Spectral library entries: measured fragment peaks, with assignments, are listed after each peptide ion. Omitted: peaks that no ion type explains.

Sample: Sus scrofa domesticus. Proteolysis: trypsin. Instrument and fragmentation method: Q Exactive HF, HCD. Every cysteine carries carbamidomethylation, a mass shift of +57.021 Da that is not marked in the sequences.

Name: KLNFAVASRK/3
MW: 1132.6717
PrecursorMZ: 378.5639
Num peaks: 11
120.081 412 imm. F
129.102 999 y1-H2O
130.086 267 y1-NH3
147.113 259 y1
240.134 248 int. VAS-H2O
258.144 128 int. VAS
339.203 137 b3-NH3
390.244 177 y3
461.282 575 y4
503.296 256 b4
574.333 124 b5
Posterior probability: 99%

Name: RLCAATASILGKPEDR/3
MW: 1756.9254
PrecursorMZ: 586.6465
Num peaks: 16
102.055 209 imm. E
175.119 612 y1
290.145 239 y2
363.689 199 b7-H2O^2
501.259 123 b4
516.240 867 y4
644.337 124 y5
655.328 133 b6-H2O
673.345 329 b6
701.358 999 y6
744.375 289 b7
813.409 435 b8-H2O
814.434 777 y7
831.414 790 b8
927.513 128 y8
944.492 466 b9
Posterior probability: 99%

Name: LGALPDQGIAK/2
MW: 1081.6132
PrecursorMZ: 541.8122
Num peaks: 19
101.071 181 imm. Q
129.103 349 y1-H2O
130.086 111 y1-NH3
143.118 91 a2
147.112 243 y1
171.113 602 b2
200.138 300 y2-H2O
201.123 99 y2-NH3
242.149 958 b3
299.170 96 int. QGI
364.698 254 y7^2
398.167 170 int. PDQG
499.283 167 y5-NH3
511.251 225 int. PDQGI
516.312 178 y5
631.334 234 y6
728.390 999 y7
841.479 87 y8
969.536 167 y10
Posterior probability: 99%